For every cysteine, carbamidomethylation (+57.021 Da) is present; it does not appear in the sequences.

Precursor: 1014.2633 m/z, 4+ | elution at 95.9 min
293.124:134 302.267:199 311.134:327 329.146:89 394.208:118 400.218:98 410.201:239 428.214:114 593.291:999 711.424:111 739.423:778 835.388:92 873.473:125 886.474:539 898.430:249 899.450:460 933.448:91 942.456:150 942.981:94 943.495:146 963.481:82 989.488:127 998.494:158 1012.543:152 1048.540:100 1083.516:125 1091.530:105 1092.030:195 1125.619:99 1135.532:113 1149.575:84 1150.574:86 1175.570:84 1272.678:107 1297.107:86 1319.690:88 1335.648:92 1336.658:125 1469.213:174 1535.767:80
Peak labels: y6 593.291, b7 739.423, b10 1048.540, b13 1319.690, b17++ 898.430, b19++ 998.494, b20++ 1091.530, b28++ 1469.213, b18-NH3++ 933.448, b19-H2O++ 989.488, b22-H2O++ 1175.570, a7 711.424, int(PGSS) 329.146, int(PGSSV) 428.214, b20++ 13C 1092.030
Peptide candidates:
1) AGRPPFIPPDATVDM(+15.99)DVSLWSVKPAGTDPNVTLPGSSVF 60%

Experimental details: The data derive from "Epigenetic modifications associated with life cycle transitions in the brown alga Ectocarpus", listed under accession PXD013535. Sample species: Ectocarpus siliculosus. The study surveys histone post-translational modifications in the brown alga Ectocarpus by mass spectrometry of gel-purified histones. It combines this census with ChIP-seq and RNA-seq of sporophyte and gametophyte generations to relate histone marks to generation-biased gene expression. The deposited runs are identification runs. Protease: trypsin. MS instrument: Q Exactive HF-X | fragmentation: HCD.